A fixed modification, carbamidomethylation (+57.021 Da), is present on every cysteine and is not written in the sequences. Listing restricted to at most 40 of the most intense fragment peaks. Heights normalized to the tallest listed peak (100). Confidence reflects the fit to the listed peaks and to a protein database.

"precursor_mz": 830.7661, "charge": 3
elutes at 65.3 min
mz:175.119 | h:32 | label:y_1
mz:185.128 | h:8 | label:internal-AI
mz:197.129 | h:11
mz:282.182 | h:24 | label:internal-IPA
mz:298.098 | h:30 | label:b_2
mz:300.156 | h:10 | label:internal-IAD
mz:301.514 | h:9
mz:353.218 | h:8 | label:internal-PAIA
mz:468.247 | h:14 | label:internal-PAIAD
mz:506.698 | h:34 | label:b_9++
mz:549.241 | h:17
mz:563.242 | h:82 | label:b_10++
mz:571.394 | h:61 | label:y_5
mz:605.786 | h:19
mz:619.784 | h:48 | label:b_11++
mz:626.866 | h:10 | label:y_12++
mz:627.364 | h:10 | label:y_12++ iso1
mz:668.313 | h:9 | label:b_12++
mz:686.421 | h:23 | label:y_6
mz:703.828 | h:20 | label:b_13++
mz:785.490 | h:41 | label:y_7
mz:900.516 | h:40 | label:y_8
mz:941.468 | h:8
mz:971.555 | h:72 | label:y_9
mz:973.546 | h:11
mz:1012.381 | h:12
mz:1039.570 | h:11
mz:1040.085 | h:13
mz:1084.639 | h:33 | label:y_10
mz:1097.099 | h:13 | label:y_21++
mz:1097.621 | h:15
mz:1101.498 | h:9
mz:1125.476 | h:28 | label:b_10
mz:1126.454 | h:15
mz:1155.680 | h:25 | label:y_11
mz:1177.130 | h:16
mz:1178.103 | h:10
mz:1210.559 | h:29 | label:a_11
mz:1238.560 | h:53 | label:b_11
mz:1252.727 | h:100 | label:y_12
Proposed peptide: HCN[Deamidated]GADRAELIPAIADVDAILVR - 75%

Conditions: The specimen is from Streptomyces peucetius subsp. caesius. For digestion, trypsin was used. The instrument was Q Exactive HF, and the fragmentation method was HCD.